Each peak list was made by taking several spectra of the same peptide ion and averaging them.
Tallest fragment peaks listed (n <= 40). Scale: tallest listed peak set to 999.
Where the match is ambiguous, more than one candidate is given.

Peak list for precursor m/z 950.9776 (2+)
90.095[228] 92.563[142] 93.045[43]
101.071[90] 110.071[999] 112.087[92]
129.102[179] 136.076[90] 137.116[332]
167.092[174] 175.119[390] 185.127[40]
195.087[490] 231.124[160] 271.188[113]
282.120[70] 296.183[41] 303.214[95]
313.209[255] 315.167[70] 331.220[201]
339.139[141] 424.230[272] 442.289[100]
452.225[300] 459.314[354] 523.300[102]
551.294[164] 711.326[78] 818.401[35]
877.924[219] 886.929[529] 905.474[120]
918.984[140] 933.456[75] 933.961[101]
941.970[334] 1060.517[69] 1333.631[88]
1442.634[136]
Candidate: HGSGIVC(cam)LC(cam)ITEDRRK
Reliability: confident
Alternative assignments: none
Chemical formula: C77H133N27O25S2; Calculated monoisotopic mass: 1899.9407 Da; Share of listed intensity explained: 62%; Residues the ladder does not order: H1-G2, L8-D13
Peak assignments:
y2	303.21
y3	459.31
b2	195.09
b3	282.12
b4	339.14
b5	452.23
b6	551.29
b7	711.33
b13	1442.63
b15++	877.92
y1-H2O	129.10
y3-NH3	442.29
y8-NH3	1060.52
y10-NH3	1333.63
a2	167.09
a5	424.23
a6	523.30
parent-H2O++	941.97
internal RR	313.21
internal GSGI	315.17
immonium H	110.07
immonium R-NH3	112.09

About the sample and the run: The sample analysed here came from Escherichia coli. Ion dissociation was performed by HCD.